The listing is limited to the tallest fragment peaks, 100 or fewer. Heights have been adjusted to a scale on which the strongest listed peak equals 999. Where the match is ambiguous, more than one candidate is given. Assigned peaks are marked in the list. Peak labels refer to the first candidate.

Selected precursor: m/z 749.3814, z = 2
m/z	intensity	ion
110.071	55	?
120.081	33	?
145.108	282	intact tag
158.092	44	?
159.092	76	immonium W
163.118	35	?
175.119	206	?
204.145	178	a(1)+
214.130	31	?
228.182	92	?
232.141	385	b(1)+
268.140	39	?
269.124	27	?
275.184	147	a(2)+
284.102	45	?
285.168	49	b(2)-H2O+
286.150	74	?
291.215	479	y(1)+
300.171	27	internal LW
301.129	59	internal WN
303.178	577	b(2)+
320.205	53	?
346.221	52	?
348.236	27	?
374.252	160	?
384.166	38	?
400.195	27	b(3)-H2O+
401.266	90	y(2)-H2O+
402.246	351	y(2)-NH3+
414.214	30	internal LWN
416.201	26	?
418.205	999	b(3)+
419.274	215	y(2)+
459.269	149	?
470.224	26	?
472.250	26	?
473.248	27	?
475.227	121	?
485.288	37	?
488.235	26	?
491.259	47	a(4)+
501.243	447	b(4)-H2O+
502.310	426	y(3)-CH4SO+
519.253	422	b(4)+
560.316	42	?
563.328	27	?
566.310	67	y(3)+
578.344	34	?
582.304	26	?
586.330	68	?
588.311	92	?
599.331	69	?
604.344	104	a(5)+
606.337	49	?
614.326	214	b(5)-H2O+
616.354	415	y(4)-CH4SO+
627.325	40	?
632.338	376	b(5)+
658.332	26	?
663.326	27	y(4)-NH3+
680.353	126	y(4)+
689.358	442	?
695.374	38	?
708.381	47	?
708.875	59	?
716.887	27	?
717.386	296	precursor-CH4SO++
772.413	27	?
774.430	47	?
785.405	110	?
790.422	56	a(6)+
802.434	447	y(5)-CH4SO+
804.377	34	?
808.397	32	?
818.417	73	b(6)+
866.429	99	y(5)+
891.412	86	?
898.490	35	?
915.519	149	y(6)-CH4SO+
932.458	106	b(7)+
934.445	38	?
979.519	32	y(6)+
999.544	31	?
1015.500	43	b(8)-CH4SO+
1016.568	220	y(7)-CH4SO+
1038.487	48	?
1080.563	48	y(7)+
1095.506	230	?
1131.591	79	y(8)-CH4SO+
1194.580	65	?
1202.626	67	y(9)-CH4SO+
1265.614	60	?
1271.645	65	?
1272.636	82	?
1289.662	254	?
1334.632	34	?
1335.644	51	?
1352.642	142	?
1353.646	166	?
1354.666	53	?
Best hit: [iTRAQ4plex]-SADTLWNM[Oxidation]QK[iTRAQ4plex]
Reliability: 99%
Lower-ranked matches: none
Chemical formula: C59[13C]6H104N16[15N]2O20S; Error: -3.6 ppm; Explained intensity: 66%; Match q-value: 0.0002; Organism: Mus musculus; Neutral mass: 1496.748 Da; Residues the ladder does not order: none

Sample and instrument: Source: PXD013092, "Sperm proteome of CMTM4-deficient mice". Biological source: Mus musculus. The sample: material: sperm; itraq mix: Cmtm4 knockout and wild type. Enzyme: trypsin. MS used: Q Exactive.